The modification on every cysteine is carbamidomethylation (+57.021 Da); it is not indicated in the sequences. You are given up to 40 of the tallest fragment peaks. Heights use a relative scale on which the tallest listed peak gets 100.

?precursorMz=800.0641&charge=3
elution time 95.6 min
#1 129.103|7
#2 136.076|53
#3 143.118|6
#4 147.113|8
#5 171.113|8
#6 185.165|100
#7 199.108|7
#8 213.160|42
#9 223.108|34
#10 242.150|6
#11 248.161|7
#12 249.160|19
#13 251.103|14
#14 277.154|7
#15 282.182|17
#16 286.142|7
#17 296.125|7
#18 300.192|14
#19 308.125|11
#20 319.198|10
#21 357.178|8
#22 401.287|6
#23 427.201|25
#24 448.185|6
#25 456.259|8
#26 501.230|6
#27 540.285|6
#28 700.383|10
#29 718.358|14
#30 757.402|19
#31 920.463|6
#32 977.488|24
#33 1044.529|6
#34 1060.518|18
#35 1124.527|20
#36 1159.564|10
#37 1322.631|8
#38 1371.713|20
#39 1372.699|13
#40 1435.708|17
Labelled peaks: 185.165: a2 | 136.076: Y immonium | 213.160: b2 | 223.108: internal SY-CO | 977.488: y9 | 1124.527: y10 | 1371.713: y13-CH4SO | 757.402: y7 | 1060.518: y10-CH4SO | 282.182: b3-H2O | 1435.708: y13 | 718.358: y13(2+) | 251.103: internal SY | 300.192: b3 | 308.125: internal SYG | 700.383: y6 | 319.198: y3 | 357.178: internal AGLD | 456.259: y4 | 147.113: y1 | 171.113: internal GL | 248.161: y2 | 129.103: y1-H2O | 199.108: internal PT | 286.142: internal GLD | 242.150: internal AGL | 143.118: internal GL-CO | 920.463: y8
Assignment: IVSYGSAGLDPTIM[+15.9949]GYGPFHATK (0.99)
Modifications: oxidation on M14
Calculated monoisotopic mass: 2397.1675 Da
Mass error: +1.2 ppm
Intensity explained: 81%
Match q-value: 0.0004
Measured neutral mass: 2397.170 Da
Stretches of unproven order: I1-V2, Y4-D10, P11-I13, P18-F19
Likely also present: IYYDEDGNLDLLR, 2+, precursor 799.89. Ions: 277.154: b2 | 401.287: y3 | 1044.529: y9 | 1159.564: y10 | 1322.631: y11

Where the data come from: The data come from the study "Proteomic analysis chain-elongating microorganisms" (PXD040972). Sample conditions: organism: Clostridium kluyveri-dominated enrichment culture; material: cell pellet; medium: mineral medium. The digestion used trypsin. Instrument and fragmentation method: Q Exactive, HCD.